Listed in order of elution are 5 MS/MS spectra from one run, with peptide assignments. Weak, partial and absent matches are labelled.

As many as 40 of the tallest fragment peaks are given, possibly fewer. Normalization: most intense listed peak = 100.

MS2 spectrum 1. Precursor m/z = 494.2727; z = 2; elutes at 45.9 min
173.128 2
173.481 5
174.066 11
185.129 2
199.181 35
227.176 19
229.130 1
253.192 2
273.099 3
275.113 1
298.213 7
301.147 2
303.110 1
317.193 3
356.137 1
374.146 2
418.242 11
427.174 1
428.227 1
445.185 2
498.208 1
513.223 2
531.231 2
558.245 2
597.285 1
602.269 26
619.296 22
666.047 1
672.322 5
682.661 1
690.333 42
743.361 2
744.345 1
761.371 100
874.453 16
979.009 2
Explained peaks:
619.30	y5
690.33	y6 +A
761.37	y7 +A
874.45	y8 +L
227.18	b2 +IL
298.21	b3 +A
602.27	y5-NH3
301.15	y5-H2O^2+
672.32	y6-H2O
743.36	y7-H2O
744.35	y7-NH3
199.18	a2
185.13	internal LA
Best candidate: ILAADDKEL
Confidence in the match: 95%
Formula: C43H74N10O16 | Residues the ladder does not order: D5-L9

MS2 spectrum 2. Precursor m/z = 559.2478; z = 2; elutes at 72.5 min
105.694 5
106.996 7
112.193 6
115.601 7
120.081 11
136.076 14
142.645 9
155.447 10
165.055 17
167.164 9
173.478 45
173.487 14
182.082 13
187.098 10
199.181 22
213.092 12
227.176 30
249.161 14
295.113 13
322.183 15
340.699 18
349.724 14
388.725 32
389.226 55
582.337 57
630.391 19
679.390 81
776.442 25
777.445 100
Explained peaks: -
Best candidate: no reliable match

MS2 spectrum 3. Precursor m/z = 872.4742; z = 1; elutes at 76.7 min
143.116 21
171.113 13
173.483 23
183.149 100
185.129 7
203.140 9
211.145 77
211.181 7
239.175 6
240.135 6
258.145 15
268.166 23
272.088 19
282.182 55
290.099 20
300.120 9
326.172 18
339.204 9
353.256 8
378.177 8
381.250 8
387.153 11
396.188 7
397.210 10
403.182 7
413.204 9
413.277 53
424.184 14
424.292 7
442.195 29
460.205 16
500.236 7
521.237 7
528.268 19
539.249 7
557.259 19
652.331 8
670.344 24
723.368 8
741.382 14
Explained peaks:
203.14	y2 +AL
413.28	y4 +PI
171.11	b2 +GL
258.15	b3 +S
460.21	b5 +SD
557.26	b6 +P
670.34	b7 +I
741.38	b8 +A
185.13	y2-H2O
442.20	b5-H2O
539.25	b6-H2O
652.33	b7-H2O
723.37	b8-H2O
143.12	a2
272.09	internal SSD-H2O
282.18	internal PIA
290.10	internal SSD
300.12	internal SDP
326.17	internal DPI
387.15	internal SSDP
397.21	internal DPIA
403.18	internal LSSD
413.20	internal SDPI
Best candidate: GLSSDPIAL
Confidence in the match: 95%
Formula: C38H65N9O14 | Residues the ladder does not order: G1-L2, S4-D5

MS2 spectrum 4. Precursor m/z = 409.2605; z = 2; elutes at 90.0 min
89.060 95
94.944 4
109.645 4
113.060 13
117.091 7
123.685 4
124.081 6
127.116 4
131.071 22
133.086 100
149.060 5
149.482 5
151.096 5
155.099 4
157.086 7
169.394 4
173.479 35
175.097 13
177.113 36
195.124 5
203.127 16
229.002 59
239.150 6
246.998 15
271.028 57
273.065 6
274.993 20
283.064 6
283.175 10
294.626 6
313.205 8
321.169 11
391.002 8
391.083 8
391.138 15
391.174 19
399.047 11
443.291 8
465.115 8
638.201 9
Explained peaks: -
Best candidate: unknown

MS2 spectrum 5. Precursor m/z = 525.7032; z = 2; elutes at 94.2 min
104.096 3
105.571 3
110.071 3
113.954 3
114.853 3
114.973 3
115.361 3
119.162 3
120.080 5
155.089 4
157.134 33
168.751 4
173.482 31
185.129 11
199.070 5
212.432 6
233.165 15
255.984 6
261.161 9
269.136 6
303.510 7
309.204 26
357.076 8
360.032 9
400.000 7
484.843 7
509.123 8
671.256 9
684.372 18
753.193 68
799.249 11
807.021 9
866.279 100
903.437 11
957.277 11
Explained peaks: -
Best candidate: none found

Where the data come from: Sample from Homo sapiens. Sample conditions: run type: fraction series; strain: SK-N-MC expressing HLA-A*02:01; material: cells; health: Ewing sarcoma; treatment: untreated; extract: HLA class I peptides (bb7.2 immunoprecipitation); fraction: 1. Which protease was used? None; the peptides were measured undigested. The spectra were recorded on Orbitrap Fusion.